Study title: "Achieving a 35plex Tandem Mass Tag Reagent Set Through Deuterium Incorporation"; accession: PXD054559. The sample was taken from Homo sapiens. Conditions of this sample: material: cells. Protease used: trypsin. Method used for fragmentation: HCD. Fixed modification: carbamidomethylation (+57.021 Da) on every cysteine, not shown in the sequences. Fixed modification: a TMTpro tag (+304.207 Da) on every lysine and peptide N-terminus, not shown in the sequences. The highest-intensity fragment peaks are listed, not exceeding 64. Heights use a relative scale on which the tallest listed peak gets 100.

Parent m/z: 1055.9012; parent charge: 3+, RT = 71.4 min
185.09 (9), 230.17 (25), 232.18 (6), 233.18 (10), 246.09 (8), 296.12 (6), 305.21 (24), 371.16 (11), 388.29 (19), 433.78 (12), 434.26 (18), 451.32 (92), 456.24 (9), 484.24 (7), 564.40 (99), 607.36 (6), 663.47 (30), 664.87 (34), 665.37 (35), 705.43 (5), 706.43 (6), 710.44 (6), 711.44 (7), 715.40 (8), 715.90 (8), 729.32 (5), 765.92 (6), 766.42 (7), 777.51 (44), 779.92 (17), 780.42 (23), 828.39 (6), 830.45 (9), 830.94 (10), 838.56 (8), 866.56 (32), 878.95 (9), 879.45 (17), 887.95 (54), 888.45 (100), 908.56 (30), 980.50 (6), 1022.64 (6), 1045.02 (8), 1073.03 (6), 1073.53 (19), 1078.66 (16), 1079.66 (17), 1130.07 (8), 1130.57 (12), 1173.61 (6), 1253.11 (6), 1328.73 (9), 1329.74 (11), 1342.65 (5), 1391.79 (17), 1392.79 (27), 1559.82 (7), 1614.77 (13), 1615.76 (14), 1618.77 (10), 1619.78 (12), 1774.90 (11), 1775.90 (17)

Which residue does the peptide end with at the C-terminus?
Residue: lysine (K).

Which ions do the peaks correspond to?
185.09 -> int(PS) | 246.09 -> int(MN) | 305.21 -> whole tag | 371.16 -> int(PSEG) | 433.78 -> b2++ | 434.26 -> b1 | 451.32 -> y1 | 484.24 -> int(PSEGL) | 564.40 -> y2 | 607.36 -> b5++ | 663.47 -> y3 | 664.87 -> b6++ | 665.37 -> b6++ iso1 | 715.40 -> b7++ | 715.90 -> b7++ iso1 | 777.51 -> y4 | 779.92 -> b8++ | 780.42 -> b8++ iso1 | 830.45 -> b9++ | 838.56 -> a2 | 866.56 -> b2 | 878.95 -> b10-H2O++ | 879.45 -> b10-NH3++ | 887.95 -> b10++ | 888.45 -> b10++ iso1 | 908.56 -> y5 | 1073.03 -> b14++ | 1078.66 -> y7 | 1079.66 -> y7 iso1 | 1328.73 -> b6 | 1329.74 -> b6 iso1 | 1391.79 -> y10 | 1392.79 -> y10 iso1 | 1774.90 -> b10 | 1775.90 -> b10 iso1

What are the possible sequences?
EKPSYDTETDPSEGLMNVLK
Estimated confidence: almost certain
Competing matches: none in contention

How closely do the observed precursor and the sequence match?
Taking 1055.8984 as the calculated m/z, the error equals +2.7 ppm.

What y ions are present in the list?
y1, y2, y3, y4, y5, y7 and y10.